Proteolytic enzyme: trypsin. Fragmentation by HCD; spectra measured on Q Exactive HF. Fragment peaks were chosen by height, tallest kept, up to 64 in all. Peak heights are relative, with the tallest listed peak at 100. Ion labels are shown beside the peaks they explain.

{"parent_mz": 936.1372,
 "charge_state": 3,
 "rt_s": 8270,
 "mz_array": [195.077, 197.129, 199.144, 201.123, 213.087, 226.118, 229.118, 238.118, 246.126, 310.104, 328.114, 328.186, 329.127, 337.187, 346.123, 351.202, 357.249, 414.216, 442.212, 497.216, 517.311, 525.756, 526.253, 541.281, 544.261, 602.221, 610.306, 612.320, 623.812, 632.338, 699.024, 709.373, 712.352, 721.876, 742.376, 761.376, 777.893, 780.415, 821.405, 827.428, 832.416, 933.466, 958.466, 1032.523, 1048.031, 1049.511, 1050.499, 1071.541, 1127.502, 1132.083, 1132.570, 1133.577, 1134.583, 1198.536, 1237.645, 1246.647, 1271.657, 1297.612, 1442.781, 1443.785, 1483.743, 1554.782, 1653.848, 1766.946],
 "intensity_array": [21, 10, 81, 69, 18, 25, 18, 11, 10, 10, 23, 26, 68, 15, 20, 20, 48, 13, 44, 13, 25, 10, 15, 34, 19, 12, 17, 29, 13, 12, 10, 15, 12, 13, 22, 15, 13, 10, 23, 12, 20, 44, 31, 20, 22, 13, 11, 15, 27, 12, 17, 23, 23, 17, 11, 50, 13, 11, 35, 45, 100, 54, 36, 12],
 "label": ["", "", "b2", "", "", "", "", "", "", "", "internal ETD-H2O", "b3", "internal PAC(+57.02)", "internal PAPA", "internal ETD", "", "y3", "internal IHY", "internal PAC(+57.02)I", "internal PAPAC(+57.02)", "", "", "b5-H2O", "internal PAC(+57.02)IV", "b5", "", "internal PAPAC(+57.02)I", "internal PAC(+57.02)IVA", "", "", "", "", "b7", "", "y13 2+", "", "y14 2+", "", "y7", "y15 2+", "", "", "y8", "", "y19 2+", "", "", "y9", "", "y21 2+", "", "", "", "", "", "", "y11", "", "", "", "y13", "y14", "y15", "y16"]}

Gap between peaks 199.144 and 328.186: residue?
A residue mass of 129.043, that of glutamate (E), matches the observed gap of 129.042.

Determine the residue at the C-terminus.
K, lysine.

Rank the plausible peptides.
- VVETDPAPAC(+57.02)IVAPDTVIHYEGDPIK - 99%

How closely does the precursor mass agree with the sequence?
The error is +0.1 ppm relative to the theoretical m/z of 936.1371.